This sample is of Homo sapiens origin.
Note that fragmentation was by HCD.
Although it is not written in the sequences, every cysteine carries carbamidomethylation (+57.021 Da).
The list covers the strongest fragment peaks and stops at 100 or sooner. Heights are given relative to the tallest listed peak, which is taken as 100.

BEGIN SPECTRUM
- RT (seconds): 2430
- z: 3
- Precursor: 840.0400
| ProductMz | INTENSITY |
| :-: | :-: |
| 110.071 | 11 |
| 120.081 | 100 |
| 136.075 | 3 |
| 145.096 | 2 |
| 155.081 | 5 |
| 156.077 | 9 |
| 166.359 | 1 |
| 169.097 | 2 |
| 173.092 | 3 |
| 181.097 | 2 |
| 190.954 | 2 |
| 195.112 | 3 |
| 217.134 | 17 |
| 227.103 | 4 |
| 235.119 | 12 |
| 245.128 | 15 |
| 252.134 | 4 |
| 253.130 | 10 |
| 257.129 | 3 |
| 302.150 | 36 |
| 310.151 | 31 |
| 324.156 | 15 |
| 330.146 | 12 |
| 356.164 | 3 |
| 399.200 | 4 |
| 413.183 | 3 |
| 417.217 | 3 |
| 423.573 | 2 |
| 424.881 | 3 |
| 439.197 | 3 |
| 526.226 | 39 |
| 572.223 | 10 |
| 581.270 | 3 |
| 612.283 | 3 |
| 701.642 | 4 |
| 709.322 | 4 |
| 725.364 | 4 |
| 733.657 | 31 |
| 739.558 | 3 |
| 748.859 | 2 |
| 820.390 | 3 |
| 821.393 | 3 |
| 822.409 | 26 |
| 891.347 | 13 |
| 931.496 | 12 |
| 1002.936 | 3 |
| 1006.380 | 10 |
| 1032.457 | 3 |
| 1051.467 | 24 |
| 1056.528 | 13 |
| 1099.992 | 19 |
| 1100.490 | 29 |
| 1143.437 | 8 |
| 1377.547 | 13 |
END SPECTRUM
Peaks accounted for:
156.077: y1 +H
253.130: y2 +P
310.151: y3 +G
439.197: y4 +E
526.226: y5 +S
891.347: y8 +SYD
1006.380: y9 +D
1143.437: y10 +H
572.223: y10^2+
1377.547: y12 +PH
1002.936: y17^2+
1051.467: y18^2+ +P
1099.992: y19^2+ +P
733.657: y19^3+
173.092: b2 +AT
417.217: b4 +FP
235.119: y2-H2O
155.081: b2-H2O
302.150: b3-H2O
399.200: b4-H2O
145.096: a2
195.112: int. PP
217.134: int. FP-CO
227.103: int. PE
245.128: int. FP
324.156: int. PPE
413.183: int. PEW
581.270: int. PPEWA
612.283: int. PEWAQ
725.364: int. PEWAQL
110.071: imm. H
120.081: imm. F
136.075: imm. Y
1100.490: y19^2+ isotope
Sequence: ATFPPEWAQLPHHDSYDSEGPH (confidence 99%)
Modified residues: none
Calculated mass: 2517.0986 Da
Precursor error: -0.2 ppm
Share of listed intensity explained: 82%
Bonds covered: 13 of 21
Protein: Gamma-glutamylaminecyclotransferase (GGACT, Q9BVM4)
Protein positions: 122-143
Taxon: Homo sapiens